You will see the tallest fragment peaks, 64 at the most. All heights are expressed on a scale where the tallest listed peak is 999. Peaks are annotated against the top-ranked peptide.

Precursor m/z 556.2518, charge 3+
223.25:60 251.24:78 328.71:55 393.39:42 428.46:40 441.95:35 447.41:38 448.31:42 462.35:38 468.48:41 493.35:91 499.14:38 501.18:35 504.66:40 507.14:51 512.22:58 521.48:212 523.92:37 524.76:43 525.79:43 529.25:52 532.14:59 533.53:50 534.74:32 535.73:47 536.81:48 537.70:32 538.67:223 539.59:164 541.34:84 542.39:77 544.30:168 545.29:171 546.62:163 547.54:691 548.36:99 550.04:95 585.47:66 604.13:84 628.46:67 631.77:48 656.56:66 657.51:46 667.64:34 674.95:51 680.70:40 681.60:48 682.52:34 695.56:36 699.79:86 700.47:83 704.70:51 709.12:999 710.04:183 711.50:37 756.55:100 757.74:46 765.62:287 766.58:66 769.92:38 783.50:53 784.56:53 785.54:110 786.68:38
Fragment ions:
y14^2	709.12
y15^2	765.62
y7	785.54
y15-H2O^2	756.55
y9^2	493.35
b2	251.24
y5	585.47
y6	656.56
b8	783.50
y7 iso1	786.68
ID: HIGGSDDTVEAHESGR
Probability: 0.99
Modifications: none
Molecular formula: C66H103N23O28
Monoisotopic mass: 1665.7343 Da
Mass error: -0.4 ppm
Backbone bonds with an ion: 7 of 15
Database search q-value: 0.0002
From protein: Uncharacterized protein GRXc5-1 (GRXc5-2, D8RV58)
Residues: 102-117
Organism: Selaginella moellendorffii
Residues whose order the peaks leave open: G3-D7, H12-R16

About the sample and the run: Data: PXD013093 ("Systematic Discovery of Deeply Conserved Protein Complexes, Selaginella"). The material is from Selaginella moellendorffii. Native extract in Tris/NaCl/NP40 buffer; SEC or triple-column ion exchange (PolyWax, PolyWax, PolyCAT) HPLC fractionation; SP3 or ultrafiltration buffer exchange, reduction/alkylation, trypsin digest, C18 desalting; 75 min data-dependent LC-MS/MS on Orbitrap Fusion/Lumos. The sample: run type: fraction series; material: green tissue; extract: native protein extract, size exclusion chromatography; fraction: SEC fraction 04. The digestion used trypsin. Instrument: Orbitrap Fusion Lumos. Fragments were measured at unit resolution, so match them within 0.5 m/z.